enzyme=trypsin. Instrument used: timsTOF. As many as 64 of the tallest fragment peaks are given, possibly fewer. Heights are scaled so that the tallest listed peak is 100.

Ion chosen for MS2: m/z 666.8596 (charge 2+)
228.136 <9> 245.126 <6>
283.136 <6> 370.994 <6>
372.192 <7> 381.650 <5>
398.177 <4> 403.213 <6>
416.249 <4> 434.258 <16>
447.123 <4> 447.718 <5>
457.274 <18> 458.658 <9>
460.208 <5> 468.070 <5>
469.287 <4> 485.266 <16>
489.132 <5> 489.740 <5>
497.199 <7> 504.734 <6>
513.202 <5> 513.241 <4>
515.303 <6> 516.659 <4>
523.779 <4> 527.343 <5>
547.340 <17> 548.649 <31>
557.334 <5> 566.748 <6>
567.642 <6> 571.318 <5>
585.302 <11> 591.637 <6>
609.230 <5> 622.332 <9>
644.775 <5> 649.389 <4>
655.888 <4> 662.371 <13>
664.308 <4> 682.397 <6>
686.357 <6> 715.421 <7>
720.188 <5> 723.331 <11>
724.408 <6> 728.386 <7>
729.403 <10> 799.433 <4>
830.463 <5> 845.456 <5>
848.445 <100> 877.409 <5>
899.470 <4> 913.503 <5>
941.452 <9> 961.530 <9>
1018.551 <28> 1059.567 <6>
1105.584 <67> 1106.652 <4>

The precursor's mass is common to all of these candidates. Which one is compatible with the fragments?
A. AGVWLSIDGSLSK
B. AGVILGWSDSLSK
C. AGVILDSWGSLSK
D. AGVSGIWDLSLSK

D, peptide AGVSGIWDLSLSK. Matching b and y ions: 4 for A, 4 for B, 4 for C and 11 for D.

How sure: 99%
Fragment ions:
ion	m/z
b3	228.136
b5	372.192
y4-H2O	416.249
y4	434.258
a6	457.274
b6	485.266
y5	547.340
y12-H2O++	622.332
y6	662.371
y7	848.445
b9	899.470
y8	961.530
y9	1018.551
y10	1105.584